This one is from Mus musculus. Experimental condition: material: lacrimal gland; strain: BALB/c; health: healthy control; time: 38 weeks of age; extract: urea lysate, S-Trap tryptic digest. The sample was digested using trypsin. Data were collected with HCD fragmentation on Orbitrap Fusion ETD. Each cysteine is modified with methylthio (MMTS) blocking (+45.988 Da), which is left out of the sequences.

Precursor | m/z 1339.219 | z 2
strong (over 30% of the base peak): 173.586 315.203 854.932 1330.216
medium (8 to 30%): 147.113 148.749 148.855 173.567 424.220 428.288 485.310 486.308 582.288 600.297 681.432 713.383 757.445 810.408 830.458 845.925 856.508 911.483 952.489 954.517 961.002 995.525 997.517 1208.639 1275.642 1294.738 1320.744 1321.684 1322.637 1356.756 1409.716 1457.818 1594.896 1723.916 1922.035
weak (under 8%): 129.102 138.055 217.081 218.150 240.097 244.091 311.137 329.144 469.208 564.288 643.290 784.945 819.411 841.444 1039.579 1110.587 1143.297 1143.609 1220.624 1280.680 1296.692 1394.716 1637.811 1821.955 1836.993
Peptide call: EQALSALQLEHTSTQALVSELLPAK (99%)
Formula: C117H197N31O40 | Monoisotopic mass: 2676.4334 Da | Intensity explained: 62% | Cleavages seen: 16 of 24 | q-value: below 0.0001 | Source protein: Nuclear mitotic apparatus protein 1 (Numa1, E9Q7G0) | Protein positions: 1336-1360 | Taxon: Mus musculus | Precursor neutral mass: 2676.423 Da | Order taken from the database: E1-A3, L4-A6, S13-Q15, S19-L21
Peak annotations: y1-H2O at 129.10; y1 at 147.11; internal SE at 217.08; y2 at 218.15; b2-H2O at 240.10; b3-H2O at 311.14; y3 at 315.20; b3 at 329.14; b4-H2O at 424.22; y4 at 428.29; b6-H2O at 582.29; b6 at 600.30; b7 at 713.38; y7 at 757.45; b15-H2O++ at 810.41; b15++ at 819.41; b8 at 841.44; b16-H2O++ at 845.93; b16++ at 854.93; y8 at 856.51; b17++ at 911.48; b18-NH3++ at 952.49; b9 at 954.52; b18++ at 961.00; b19-H2O++ at 995.53; y19++ at 1039.58; b11 at 1220.62; b12 at 1321.68; parent-H2O++ at 1330.22; y13 at 1356.76; y14 at 1457.82; y15 at 1594.90; b15 at 1637.81; y16 at 1723.92; b17 at 1821.96; y17 at 1836.99